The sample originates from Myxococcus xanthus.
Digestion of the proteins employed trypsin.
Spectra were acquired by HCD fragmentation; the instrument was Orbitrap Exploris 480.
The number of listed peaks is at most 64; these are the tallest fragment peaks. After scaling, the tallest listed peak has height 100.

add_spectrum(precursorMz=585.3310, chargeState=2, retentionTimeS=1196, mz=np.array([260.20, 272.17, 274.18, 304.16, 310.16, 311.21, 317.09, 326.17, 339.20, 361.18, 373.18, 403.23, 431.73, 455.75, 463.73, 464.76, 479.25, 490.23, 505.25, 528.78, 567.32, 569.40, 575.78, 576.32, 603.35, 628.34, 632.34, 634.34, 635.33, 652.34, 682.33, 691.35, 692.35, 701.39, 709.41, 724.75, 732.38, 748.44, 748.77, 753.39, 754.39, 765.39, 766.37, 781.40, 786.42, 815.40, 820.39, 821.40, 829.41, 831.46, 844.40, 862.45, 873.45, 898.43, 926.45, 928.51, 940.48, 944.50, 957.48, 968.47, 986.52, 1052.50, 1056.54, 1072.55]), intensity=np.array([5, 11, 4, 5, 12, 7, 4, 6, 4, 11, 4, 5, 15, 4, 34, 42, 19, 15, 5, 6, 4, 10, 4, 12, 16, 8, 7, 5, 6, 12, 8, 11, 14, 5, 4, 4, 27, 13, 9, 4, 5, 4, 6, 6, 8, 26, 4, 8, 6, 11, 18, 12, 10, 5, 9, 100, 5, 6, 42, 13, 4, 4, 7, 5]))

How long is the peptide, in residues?
10 amino acid residues.

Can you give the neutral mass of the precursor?
Taking the proton mass 1.00728 off the m/z and then multiplying by 2 gives 1168.647 Da.

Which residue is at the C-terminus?
Arginine, symbol R.

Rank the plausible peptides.
QLPVETVVER
How sure: firm, 99%

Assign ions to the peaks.
304.16: y2 | 403.23: y3 | 603.35: y5 | 732.38: y6 | 831.46: y7 | 928.51: y8 | 464.76: y8^2 | 339.20: b3 | 567.32: b5 | 455.75: y8-H2O^2 | 311.21: a3 | 576.32: precursor-H2O^2 | 326.17: int. PVE

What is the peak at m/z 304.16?
m/z 304.16: y2, the last 2 residues (ER), charge 1+.

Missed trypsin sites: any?
No missed sites.